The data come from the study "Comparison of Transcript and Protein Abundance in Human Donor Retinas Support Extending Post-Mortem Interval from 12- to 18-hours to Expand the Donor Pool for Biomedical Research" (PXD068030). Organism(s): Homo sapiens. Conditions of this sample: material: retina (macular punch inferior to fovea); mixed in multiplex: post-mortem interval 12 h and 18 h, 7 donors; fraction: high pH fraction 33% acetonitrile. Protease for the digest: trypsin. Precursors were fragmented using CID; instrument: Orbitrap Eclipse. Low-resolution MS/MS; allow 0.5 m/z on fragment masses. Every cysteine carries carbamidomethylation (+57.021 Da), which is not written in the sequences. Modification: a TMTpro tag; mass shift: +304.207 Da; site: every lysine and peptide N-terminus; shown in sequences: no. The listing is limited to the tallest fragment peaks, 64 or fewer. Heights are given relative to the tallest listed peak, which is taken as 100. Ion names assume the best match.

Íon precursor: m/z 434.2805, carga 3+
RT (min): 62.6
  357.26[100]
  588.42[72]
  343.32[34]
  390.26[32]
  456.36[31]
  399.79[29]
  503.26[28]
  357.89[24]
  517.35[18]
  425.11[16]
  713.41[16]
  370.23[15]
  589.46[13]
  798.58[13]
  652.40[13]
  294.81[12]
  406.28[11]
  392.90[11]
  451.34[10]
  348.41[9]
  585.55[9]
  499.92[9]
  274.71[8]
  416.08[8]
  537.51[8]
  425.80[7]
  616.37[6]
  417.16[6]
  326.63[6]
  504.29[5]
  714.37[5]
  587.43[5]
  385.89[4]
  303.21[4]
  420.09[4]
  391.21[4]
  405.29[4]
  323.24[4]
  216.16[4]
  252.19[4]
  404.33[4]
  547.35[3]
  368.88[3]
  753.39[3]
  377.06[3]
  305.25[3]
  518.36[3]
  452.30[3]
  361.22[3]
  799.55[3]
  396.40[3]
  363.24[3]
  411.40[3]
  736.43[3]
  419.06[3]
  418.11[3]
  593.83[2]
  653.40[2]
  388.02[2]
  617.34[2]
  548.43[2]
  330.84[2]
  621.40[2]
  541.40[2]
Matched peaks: y4++ = 252.19, b3++ = 294.81, y2 = 303.21, b4++ = 343.32, y6-H2O++ = 348.41, y6++ = 357.26, y3 = 390.26, y3 M+1 = 391.21, y7++ = 392.90, b5++ = 399.79, b1 = 404.33, b6++ = 456.36, b7++ = 499.92, y4 = 503.26, y4 M+1 = 504.29, b2 = 517.35, b2 M+1 = 518.36, b3 = 588.42, b3 M+1 = 589.46, y5 = 616.37, y5 M+1 = 617.34, y6 = 713.41, y6 M+1 = 714.37, b5 = 798.58, b5 M+1 = 799.55
Likeliest peptide: VIAPLLSQR (0.99)
Modified residues: only the fixed ones
Precursor mass error: -0.2 ppm
Protein: Inward rectifier potassium channel 13 (KCNJ13, O60928)
Protein positions: 8-16
Species: Homo sapiens
Precursor neutral mass: 1299.820 Da